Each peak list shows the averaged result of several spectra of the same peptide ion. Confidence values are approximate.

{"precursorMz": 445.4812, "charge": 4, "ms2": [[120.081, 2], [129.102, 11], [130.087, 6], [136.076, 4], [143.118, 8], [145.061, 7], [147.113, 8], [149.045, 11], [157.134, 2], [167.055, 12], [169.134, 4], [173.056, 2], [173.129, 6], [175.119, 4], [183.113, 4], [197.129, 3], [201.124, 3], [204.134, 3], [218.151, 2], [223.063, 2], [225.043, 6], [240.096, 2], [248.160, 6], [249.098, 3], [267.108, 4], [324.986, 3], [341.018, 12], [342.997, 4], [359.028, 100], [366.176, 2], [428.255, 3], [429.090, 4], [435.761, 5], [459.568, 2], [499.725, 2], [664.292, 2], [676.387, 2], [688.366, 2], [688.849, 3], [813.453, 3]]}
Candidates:
1. SGAGIQESHVHDVTITK	good
Mods: none | Theoretical neutral mass: 1777.8959 Da | Explained intensity: 17% | Cleavages seen: 5 of 16 | Organism: Escherichia coli | Stretches of unproven order: S1-G2, A3-V10, D12-I15
Interpreted peaks: 129.102 -> y1-H2O; 130.087 -> y1-NH3; 145.061 -> b2; 147.113 -> y1; 248.160 -> y2; 676.387 -> y6; 688.849 -> y12-NH3++; 813.453 -> y7

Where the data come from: Sampled organism(s): Escherichia coli. Acquired with HCD fragmentation.